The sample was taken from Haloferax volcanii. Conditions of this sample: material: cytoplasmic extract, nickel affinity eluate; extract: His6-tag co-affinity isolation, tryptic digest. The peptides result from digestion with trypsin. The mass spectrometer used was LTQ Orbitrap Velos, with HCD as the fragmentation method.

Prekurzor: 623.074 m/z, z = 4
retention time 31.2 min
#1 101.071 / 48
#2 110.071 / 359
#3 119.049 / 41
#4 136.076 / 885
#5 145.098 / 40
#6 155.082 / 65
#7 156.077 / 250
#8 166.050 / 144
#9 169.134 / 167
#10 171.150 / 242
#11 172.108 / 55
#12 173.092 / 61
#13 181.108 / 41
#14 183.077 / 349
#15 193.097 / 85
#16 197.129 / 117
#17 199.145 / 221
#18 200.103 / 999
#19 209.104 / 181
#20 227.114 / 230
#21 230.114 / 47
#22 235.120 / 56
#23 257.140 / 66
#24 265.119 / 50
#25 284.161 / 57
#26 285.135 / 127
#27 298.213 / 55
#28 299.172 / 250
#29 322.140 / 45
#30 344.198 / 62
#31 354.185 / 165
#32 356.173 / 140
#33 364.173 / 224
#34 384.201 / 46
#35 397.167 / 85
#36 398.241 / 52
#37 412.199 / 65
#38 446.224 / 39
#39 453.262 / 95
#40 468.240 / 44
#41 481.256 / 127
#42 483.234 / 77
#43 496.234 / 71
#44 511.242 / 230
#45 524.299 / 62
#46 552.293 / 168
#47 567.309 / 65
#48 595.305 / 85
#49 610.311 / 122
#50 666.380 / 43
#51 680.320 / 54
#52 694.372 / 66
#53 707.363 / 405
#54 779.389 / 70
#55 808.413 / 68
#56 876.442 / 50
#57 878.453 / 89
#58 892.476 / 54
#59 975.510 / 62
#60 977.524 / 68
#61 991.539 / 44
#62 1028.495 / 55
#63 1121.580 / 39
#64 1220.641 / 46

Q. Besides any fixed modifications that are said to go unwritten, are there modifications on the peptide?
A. None.

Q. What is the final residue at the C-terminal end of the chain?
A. Histidine [H].

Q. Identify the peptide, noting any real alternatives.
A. AQVVVMQHPSVITAGYTPVFHAH (confident, 99%)

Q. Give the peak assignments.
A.
m/z 101.071: immonium Q
m/z 110.071: immonium H
m/z 136.076: immonium Y
m/z 145.098: internal-TA-CO
m/z 155.082: internal-TA-H2O
m/z 156.077: y1
m/z 169.134: internal-PV-CO
m/z 171.150: internal-VV-CO
m/z 172.108: a2
m/z 173.092: internal-TA
m/z 183.077: b2-NH3
m/z 197.129: internal-PV
m/z 199.145: internal-VV
m/z 200.103: b2
m/z 209.104: y2-H2O
m/z 227.114: y2
m/z 230.114: internal-TAG
m/z 235.120: internal-HP
m/z 257.140: internal-FH-CO
m/z 265.119: internal-YT
m/z 284.161: internal-PSV
m/z 285.135: internal-FH
m/z 298.213: internal-VVV
m/z 299.172: b3
m/z 322.140: internal-GYT
m/z 344.198: internal-PVF
m/z 354.185: y6++
m/z 356.173: internal-FHA
m/z 364.173: y3
m/z 384.201: internal-VFH
m/z 397.167: internal-MQH
m/z 398.241: b4
m/z 481.256: internal-PVFH
m/z 496.234: internal-VMQH
m/z 511.242: y4
m/z 552.293: internal-PVFHA
m/z 610.311: y5
m/z 707.363: y6
m/z 808.413: y7
m/z 876.442: b8-NH3
m/z 1028.495: y9

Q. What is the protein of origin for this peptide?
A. Elongation factor 1-alpha (tuf, A0A6C0USX6), residues 319 to 341 (other genes whose proteins hold it: 1).

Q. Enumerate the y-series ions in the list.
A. y1, y2, y3, y4, y5, y6, y7 and y9.

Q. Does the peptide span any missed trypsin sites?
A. There are none.